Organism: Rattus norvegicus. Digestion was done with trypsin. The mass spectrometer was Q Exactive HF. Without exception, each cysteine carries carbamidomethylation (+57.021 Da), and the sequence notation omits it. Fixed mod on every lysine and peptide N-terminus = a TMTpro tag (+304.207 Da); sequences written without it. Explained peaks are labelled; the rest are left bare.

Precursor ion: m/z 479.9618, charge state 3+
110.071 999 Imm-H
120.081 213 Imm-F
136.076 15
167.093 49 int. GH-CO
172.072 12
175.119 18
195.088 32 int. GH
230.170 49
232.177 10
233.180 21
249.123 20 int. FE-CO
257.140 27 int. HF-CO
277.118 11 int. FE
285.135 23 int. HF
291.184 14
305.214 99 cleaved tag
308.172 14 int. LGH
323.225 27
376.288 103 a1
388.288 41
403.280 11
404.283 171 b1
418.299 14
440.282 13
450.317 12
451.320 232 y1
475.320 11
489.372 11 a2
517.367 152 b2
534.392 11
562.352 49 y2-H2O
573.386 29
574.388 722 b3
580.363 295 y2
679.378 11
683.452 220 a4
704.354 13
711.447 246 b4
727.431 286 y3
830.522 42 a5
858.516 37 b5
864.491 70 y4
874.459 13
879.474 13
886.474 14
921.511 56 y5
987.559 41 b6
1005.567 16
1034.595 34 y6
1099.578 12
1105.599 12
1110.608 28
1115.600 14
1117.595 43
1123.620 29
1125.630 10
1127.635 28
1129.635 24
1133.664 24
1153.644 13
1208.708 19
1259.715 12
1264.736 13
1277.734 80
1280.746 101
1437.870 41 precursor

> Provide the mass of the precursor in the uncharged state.
1436.864 Da, where the mass equals 3 times (m/z − 1.00728).

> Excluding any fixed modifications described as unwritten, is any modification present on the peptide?
No modification to report.

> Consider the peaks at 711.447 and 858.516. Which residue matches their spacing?
Gap 147.069: phenylalanine (F), residue mass 147.068.

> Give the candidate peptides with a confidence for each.
VLGHFEK
Reliability: strong
Lower-ranked matches: -

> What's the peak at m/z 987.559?
The ion observed at m/z 987.559 is b6. It represents the first 6 residues (VLGHFE), charge 1+.